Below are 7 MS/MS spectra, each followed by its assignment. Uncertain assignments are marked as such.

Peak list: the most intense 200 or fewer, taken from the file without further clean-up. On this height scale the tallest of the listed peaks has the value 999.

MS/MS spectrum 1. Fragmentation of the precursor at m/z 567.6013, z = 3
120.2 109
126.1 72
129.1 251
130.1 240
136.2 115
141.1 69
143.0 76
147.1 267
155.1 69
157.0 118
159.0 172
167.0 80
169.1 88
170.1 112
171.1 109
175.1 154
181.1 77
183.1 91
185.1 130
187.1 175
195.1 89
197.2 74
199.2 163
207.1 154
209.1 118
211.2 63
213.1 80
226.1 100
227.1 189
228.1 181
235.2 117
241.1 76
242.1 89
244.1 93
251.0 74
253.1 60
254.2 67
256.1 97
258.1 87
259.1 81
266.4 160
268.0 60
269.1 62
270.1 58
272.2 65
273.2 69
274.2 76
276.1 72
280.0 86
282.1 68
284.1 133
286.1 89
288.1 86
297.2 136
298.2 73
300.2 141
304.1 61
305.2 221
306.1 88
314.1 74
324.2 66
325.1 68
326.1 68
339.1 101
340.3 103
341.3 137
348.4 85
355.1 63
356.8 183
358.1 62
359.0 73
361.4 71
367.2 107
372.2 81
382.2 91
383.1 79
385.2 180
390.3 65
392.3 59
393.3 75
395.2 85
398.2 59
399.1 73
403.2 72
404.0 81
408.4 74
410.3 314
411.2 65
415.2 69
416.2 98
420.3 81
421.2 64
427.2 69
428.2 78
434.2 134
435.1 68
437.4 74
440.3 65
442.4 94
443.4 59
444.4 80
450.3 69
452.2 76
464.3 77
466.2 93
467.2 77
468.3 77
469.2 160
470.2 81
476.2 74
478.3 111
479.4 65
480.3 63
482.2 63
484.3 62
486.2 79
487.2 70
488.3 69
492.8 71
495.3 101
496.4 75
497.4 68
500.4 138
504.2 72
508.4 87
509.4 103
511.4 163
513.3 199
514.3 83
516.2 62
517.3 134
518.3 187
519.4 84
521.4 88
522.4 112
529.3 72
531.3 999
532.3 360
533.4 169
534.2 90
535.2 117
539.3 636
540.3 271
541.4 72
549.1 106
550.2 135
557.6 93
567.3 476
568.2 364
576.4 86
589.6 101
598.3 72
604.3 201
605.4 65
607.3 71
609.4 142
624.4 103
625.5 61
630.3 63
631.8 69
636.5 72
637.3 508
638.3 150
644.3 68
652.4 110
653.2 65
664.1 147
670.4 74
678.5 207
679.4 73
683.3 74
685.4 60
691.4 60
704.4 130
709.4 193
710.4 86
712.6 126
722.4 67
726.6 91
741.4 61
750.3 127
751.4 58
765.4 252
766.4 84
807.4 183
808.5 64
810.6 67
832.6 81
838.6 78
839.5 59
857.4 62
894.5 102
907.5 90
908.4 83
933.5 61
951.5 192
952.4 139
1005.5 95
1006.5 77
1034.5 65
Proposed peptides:
1) RAS[Phospho]LEIGESFPEGTK (confidence 99%)
Mods: phosphorylation on S3
Share of listed intensity explained: 30%
From protein: Unconventional myosin-IXb (Myo9b, Q9QY06)
Measured neutral mass: 1699.782 Da
Assigned peaks: 147.1: y1 +K, 305.2: y3 +GT, 434.2: y4 +E, 531.3: y5 +P, 765.4: y7 +SF, 894.5: y8 +E, 951.5: y9 +G, 637.3: b5, 750.3: b6 +I, 807.4: b7 +G, 288.1: y3-NH3, 416.2: y4-H2O, 513.3: y5-H2O, 297.2: b3-H3PO4, 410.3: b4-H3PO4, 539.3: b5-H3PO4, 652.4: b6-H3PO4, 709.4: b7-H3PO4, 367.2: a3, 129.1: a1 or y1-H2O, 395.2: b3 or b7-H2O++, 678.5: b13-H3PO4++ or y6, 535.2: p-H3PO4+++, 411.2: b4-H3PO4 M+1, 532.3: y5 M+1, 540.3: b5-H3PO4 M+1, 638.3: b5 M+1, 710.4: b7-H3PO4 M+1, 751.4: b6 M+1, 766.4: y7 M+1, 808.5: b7 M+1, 952.4: y9 M+1

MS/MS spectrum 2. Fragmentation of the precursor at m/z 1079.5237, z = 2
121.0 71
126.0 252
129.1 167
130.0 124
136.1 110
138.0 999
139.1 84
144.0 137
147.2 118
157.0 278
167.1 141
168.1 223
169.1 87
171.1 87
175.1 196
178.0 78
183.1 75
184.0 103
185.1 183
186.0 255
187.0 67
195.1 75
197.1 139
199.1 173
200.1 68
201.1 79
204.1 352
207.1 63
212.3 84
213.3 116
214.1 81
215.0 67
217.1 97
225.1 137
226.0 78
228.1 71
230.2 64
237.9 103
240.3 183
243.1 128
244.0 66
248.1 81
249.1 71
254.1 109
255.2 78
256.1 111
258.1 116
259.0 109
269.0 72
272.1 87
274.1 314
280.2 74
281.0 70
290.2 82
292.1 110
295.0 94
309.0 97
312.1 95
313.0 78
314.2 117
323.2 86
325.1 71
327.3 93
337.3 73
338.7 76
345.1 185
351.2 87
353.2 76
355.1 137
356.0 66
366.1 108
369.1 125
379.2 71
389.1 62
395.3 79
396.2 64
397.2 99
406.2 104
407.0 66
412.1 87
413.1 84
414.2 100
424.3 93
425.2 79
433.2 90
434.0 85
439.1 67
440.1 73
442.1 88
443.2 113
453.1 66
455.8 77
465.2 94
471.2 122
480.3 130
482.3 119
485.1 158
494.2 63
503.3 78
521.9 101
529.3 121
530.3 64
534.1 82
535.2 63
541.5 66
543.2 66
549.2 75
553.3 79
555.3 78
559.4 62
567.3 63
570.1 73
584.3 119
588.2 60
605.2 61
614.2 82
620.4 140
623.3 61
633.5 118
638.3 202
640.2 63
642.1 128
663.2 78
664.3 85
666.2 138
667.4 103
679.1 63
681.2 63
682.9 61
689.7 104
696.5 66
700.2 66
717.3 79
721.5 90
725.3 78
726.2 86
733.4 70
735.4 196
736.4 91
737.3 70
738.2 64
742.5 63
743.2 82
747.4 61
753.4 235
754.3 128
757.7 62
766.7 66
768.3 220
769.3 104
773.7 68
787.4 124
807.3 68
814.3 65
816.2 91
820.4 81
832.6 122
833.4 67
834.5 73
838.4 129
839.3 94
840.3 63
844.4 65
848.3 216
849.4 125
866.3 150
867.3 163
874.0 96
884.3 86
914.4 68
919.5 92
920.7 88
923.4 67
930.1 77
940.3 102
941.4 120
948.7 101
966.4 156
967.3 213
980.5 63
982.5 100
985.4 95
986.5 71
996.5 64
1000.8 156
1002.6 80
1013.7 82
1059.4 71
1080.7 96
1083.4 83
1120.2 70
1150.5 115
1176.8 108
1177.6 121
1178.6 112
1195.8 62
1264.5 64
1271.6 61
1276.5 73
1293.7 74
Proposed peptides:
1) ALEQSHSLPLPTPSSTS[Phospho]PTK (confidence 60%)
2) ALEQSHSLPLPTPS[Phospho]STSPTK (confidence 30%)
3) ALEQSHSLPLPTPSST[Phospho]SPTK (confidence 5%)
From protein: Guanine nucleotide exchange factor DBS (Mcf2l, Q64096)
Measured neutral mass: 2157.033 Da
Assigned peaks under the best match: 147.2: y1 +K, 248.1: y2 +T, 345.1: y3 +P, 700.2: y6 +STS[Phospho], 787.4: y7 +S, 884.3: y8 +P, 985.4: y9 +T, 185.1: b2 +AL, 314.2: b3 +E, 442.1: b4 +Q, 529.3: b5 +S, 666.2: b6 +H, 753.4: b7 +S, 866.3: b8 +L, 129.1: y1-H2O, 494.2: y4-H2O, 167.1: b2-H2O, 424.3: b4-H2O, 735.4: b7-H2O, 848.3: b8-H2O, 1059.4: b10-NH3, 157.0: a2, 725.3: a7, 838.4: a8, 414.2: y4-H3PO4 or a4, 754.3: b7 M+1, 986.5: y9 M+1

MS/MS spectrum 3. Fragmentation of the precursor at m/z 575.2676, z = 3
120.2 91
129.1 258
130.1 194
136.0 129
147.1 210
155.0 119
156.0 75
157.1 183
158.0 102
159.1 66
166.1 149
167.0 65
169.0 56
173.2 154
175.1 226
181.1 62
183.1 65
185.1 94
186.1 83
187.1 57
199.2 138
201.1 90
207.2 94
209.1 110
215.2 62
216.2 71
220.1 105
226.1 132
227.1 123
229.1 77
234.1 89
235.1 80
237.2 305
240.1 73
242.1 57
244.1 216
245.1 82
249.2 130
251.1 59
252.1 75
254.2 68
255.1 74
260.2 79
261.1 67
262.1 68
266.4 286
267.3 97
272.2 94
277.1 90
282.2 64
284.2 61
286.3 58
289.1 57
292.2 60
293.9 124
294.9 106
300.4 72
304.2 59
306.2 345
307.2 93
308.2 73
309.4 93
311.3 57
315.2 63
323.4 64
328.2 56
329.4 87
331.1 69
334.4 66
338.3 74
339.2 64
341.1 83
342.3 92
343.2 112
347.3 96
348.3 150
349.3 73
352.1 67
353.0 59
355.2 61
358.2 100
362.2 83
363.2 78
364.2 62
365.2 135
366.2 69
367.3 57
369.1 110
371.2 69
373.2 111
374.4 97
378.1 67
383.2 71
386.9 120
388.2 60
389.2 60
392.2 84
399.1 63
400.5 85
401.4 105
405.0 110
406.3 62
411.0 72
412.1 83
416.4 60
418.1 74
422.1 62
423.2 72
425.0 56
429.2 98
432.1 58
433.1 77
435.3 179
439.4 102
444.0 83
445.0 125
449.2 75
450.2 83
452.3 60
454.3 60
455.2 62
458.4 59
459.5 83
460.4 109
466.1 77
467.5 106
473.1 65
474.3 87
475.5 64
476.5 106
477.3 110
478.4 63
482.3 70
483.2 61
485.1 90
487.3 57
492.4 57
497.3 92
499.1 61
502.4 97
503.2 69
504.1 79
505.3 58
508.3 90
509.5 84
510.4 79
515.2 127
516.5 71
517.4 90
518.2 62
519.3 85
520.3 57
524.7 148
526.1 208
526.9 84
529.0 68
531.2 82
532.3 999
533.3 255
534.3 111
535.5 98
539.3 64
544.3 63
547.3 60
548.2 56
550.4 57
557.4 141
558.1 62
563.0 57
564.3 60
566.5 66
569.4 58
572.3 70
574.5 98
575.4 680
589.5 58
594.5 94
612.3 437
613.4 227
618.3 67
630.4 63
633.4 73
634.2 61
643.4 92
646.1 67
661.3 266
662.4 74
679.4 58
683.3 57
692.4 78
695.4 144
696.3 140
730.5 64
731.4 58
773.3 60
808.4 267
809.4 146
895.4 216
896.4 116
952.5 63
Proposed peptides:
1) VHKPSS[Phospho]LSFEPEMR (confidence 55%)
2) VHKPS[Phospho]SLSFEPEMR (confidence 35%)
3) VHKPSSLS[Phospho]FEPEMR (confidence 5%)
From protein: WD repeat and FYVE domain-containing protein 3 (Wdfy3, Q6VNB8)
Measured neutral mass: 1722.781 Da
Assigned peaks under the best match: 175.1: y1 +R, 306.2: y2 +M, 435.3: y3 +E, 532.3: y4 +P, 661.3: y5 +E, 808.4: y6 +F, 895.4: y7 +S, 237.2: b2 +VH, 365.2: b3 +K, 157.1: y1-H2O, 515.2: y4-NH3, 643.4: y5-H2O, 347.3: b3-H2O, 348.3: b3-NH3, 209.1: a2, 120.2: immonium F, 533.3: y4 M+1, 662.4: y5 M+1, 809.4: y6 M+1, 896.4: y7 M+1

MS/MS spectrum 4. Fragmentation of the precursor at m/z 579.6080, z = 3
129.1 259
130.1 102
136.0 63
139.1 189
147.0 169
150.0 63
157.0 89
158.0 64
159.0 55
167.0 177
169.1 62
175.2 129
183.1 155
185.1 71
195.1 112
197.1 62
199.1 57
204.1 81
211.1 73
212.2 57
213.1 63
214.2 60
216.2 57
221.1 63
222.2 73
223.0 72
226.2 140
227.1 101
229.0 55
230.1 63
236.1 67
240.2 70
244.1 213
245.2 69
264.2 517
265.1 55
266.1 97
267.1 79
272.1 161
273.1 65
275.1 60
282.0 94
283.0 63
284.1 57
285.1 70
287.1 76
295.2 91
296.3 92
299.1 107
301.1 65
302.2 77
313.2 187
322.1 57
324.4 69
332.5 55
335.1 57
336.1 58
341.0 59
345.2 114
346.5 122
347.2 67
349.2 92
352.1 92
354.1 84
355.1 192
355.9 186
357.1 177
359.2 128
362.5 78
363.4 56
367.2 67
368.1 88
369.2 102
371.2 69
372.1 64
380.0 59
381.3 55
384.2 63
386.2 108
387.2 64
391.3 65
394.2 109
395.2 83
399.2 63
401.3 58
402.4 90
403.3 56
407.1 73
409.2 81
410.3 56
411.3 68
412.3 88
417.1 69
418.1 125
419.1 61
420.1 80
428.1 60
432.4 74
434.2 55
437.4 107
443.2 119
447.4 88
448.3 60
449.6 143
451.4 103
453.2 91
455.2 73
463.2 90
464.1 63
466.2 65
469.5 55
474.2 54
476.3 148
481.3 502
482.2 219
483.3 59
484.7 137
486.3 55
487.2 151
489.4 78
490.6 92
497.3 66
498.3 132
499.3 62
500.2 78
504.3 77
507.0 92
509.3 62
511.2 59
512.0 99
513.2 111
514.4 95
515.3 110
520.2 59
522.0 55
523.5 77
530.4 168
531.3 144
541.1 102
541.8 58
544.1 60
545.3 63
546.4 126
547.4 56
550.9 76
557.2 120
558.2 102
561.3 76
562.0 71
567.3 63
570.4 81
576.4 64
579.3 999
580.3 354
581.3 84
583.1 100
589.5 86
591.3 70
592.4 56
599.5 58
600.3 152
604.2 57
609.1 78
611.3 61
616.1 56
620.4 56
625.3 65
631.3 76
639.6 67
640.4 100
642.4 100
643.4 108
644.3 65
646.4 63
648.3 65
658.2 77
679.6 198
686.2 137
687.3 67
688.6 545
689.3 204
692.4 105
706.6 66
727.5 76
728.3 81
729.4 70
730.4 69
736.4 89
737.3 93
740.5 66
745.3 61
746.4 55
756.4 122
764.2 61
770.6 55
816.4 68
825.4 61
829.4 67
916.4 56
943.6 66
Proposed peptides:
1) SPPPPTHNT[Phospho]QLGAPSR (confidence 55%)
2) S[Phospho]PPPPTHNTQLGAPSR (confidence 35%)
3) SPPPPT[Phospho]HNTQLGAPSR (confidence 10%)
From protein: Myocyte-specific enhancer factor 2D (Mef2d, Q63943)
Measured neutral mass: 1735.802 Da
Assigned peaks under the best match: 175.2: y1 +R, 359.2: y3 +PS, 487.2: y5 +GA, 600.3: y6 +L, 185.1: b2 +SP, 282.0: b3 +P, 476.3: b5 +PP, 167.0: b2-H2O, 264.2: b3-H2O, 689.3: b14-H3PO4++, 157.0: a2 or y1-H2O, 244.1: y2-H2O or y5++, 728.3: y7 or y13++

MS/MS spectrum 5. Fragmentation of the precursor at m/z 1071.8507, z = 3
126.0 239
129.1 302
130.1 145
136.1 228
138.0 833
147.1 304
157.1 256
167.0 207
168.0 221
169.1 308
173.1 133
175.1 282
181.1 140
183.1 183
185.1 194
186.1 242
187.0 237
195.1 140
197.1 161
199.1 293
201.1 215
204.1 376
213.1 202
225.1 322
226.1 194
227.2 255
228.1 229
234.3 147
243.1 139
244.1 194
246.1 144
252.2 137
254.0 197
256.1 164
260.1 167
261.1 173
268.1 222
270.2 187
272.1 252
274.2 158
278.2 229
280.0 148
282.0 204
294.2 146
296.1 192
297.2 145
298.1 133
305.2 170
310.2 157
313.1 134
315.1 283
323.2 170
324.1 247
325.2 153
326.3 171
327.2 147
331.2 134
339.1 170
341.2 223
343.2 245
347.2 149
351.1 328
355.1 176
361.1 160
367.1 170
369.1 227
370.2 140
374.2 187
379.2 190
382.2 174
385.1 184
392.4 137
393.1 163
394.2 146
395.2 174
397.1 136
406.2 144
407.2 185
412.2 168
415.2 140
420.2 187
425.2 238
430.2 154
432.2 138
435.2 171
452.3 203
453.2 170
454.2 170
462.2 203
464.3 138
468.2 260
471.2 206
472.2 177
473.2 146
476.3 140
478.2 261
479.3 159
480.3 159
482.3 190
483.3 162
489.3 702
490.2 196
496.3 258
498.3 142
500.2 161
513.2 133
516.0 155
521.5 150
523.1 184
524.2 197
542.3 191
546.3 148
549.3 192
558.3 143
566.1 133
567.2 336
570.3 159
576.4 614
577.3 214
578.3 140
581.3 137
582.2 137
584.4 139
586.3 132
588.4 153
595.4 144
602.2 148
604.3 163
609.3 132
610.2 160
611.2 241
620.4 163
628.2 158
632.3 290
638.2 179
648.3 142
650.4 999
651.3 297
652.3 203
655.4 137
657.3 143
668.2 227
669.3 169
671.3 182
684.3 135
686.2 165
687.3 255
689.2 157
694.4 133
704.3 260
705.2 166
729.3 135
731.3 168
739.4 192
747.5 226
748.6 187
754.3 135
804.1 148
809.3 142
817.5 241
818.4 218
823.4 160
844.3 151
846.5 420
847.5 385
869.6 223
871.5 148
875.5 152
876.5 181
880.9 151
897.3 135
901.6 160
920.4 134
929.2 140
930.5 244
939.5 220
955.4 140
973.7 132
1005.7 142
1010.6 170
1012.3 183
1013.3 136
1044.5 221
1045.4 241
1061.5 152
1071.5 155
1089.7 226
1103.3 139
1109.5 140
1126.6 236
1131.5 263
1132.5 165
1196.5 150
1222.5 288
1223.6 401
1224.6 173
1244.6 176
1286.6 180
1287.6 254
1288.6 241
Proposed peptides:
1) HSVTAATPPPS[Phospho]PTSGESGDLLSNLLQSPSSAK (confidence 85%)
Mods: phosphorylation on S11
Share of listed intensity explained: 19%
From protein: Exportin-6 (Xpo6, Q924Z6)
Measured neutral mass: 3212.530 Da
Assigned peaks: 147.1: y1 +K, 305.2: y3 +SA, 489.3: y5 +PS, 576.4: y6 +S, 704.3: y7 +Q, 817.5: y8 +L, 930.5: y9 +L, 225.1: b2 +HS, 324.1: b3 +V, 425.2: b4 +T, 496.3: b5 +A, 567.2: b6 +A, 1126.6: b11, 1223.6: b12 +P, 871.5: b18++, 129.1: y1-H2O, 407.2: b4-H2O, 478.2: b5-H2O, 549.3: b6-H2O, 650.4: b7-H2O, 1044.5: y10 or y21++, 490.2: y5 M+1, 577.3: y6 M+1, 651.3: b7-H2O M+1, 1224.6: b12 M+1

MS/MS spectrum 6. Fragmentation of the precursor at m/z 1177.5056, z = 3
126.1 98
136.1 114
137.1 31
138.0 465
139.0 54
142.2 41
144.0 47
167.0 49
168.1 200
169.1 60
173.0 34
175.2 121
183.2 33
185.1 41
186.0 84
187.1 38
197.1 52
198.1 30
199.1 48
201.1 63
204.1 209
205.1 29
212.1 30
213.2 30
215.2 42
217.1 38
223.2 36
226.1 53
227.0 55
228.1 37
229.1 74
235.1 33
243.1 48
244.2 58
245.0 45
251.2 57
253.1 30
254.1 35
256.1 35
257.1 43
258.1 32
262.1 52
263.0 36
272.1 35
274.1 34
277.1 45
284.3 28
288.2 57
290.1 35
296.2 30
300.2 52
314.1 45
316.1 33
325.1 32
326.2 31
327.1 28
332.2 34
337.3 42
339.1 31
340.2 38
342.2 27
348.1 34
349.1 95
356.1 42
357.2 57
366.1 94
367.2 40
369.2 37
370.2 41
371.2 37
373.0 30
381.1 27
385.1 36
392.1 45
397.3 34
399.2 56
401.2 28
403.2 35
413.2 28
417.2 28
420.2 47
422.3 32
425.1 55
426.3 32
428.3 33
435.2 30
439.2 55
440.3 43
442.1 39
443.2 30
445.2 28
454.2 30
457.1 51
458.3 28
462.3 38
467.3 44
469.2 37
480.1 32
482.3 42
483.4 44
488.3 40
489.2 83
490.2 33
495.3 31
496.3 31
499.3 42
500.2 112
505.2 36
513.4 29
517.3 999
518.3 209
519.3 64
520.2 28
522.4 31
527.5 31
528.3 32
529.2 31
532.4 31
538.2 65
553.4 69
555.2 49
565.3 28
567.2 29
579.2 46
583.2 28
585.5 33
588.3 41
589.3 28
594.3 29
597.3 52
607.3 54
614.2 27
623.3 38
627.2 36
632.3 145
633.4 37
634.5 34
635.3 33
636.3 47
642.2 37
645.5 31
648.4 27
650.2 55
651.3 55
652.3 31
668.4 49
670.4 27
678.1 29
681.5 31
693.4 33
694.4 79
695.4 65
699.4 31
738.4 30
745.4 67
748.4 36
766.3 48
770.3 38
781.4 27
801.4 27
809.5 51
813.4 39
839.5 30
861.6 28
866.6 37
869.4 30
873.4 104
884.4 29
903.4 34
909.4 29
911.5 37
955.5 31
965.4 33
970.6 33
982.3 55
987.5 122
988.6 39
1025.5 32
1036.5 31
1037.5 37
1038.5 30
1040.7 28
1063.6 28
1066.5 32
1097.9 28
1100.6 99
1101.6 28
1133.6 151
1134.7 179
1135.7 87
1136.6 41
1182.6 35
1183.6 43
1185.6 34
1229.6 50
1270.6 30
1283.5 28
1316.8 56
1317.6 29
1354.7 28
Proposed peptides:
1) APS[Phospho]SDLDTDAEGDDFELLDQSELNQLDPASSR (confidence 55%)
2) APSS[Phospho]DLDTDAEGDDFELLDQSELNQLDPASSR (confidence 45%)
From protein: Reticulophagy regulator 3 (Retreg3, Q9CQV4)
Measured neutral mass: 3529.495 Da
Assigned peaks under the best match: 175.2: y1 +R, 349.1: y3 +SS, 420.2: y4 +A, 517.3: y5 +P, 632.3: y6 +D, 745.4: y7 +L, 873.4: y8 +Q, 987.5: y9 +N, 1100.6: y10 +L, 1229.6: y11 +E, 538.2: b5, 766.3: b7 +LD, 982.3: b9 +TD, 500.2: y5-NH3, 518.3: y5 M+1, 633.4: y6 M+1, 988.6: y9 M+1, 1101.6: y10 M+1

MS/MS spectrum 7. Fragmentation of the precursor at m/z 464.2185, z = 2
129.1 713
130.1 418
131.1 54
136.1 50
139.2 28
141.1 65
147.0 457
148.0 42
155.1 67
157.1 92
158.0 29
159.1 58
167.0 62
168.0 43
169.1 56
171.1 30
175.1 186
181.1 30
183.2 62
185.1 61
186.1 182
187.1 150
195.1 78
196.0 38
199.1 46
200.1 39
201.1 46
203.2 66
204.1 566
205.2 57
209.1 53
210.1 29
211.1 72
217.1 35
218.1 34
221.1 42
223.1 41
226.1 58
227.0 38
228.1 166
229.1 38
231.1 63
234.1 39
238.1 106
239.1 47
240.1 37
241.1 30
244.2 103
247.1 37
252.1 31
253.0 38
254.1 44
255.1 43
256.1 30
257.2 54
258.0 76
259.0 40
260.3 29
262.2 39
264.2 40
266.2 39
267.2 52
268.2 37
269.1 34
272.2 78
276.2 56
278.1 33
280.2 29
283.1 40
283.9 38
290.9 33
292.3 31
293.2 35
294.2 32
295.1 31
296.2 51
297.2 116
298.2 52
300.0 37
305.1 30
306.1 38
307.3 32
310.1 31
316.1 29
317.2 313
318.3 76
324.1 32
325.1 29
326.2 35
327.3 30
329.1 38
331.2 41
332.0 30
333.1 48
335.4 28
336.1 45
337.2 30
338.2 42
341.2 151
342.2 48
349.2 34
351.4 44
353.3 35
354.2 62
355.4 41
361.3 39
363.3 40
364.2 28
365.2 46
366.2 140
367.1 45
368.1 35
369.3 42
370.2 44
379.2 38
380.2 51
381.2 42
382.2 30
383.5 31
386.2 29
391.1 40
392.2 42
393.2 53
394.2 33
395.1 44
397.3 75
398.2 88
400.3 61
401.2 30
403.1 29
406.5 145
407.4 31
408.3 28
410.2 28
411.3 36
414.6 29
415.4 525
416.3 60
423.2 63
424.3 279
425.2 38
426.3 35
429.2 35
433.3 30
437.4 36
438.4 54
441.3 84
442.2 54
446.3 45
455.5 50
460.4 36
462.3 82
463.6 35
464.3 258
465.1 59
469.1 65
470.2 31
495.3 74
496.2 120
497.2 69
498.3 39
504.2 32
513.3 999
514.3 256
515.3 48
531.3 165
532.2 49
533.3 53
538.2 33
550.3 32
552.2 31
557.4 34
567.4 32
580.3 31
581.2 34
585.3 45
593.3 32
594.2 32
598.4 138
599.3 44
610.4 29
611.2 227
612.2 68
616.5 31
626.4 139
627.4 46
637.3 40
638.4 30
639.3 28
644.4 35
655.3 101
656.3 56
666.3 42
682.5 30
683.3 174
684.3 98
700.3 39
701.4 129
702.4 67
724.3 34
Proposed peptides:
1) RAS[Phospho]TDLGK (confidence 85%)
2) RAST[Phospho]DLGK (confidence 10%)
Mods: phosphorylation on S3
Share of listed intensity explained: 35%
From protein: A-kinase anchor protein SPHKAP (Sphkap, Q6NSW3)
Measured neutral mass: 926.422 Da
Assigned peaks under the best match: 147.0: y1 +K, 204.1: y2 +G, 317.2: y3 +L, 228.1: b2 +RA, 395.1: b3 +S[Phospho], 496.2: b4 +T, 611.2: b5 +D, 724.3: b6 +L, 186.1: y2-H2O, 297.2: b3-H3PO4, 398.2: b4-H3PO4, 513.3: b5-H3PO4, 626.4: b6-H3PO4, 129.1: a1, 683.3: b7-H3PO4 or y6-NH3, 415.4: p-H3PO4++, 514.3: b5-H3PO4 M+1, 612.2: b5 M+1, 627.4: b6-H3PO4 M+1

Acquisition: The sample under study is from Mus musculus. What were the spectra measured on? Orbitrap Fusion Lumos. The fragment scans are low resolution (about ±0.5 m/z).